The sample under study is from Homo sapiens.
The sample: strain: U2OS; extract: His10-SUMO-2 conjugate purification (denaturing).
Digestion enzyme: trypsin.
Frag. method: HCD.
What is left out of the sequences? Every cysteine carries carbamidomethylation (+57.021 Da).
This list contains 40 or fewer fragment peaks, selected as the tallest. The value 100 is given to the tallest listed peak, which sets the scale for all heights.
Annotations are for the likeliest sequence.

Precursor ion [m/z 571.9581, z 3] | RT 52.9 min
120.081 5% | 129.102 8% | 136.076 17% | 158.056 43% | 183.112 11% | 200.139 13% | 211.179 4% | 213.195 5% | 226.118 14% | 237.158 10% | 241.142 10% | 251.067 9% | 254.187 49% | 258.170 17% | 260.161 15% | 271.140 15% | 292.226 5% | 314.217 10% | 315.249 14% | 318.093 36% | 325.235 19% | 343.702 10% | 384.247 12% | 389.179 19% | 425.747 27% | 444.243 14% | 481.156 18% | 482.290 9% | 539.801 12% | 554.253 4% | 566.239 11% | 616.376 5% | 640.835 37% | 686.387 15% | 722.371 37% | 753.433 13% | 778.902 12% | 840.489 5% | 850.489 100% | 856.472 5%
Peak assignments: 129.102 (y1-H2O), 136.076 (immonium Y), 158.056 (b1), 271.140 (b2), 318.093 (int(SDD)), 425.747 (y7²⁺), 481.156 (int(YSDD)), 482.290 (y8²⁺), 539.801 (y9²⁺), 616.376 (y5), 640.835 (y11²⁺), 722.371 (y12²⁺), 753.433 (y6), 778.902 (y13²⁺), 850.489 (y7)
Candidate peptides:
- [Carbamyl]-NLYSDDIPHALREK: 99%
Mods: carbamylation on the N-terminus | Formula: C74H116N22O25 | Calculated mass: 1712.8482 Da | Protein: Eukaryotic translation initiation factor 3 subunit E (EIF3E, P60228) | Location: 60-73 | Species: Homo sapiens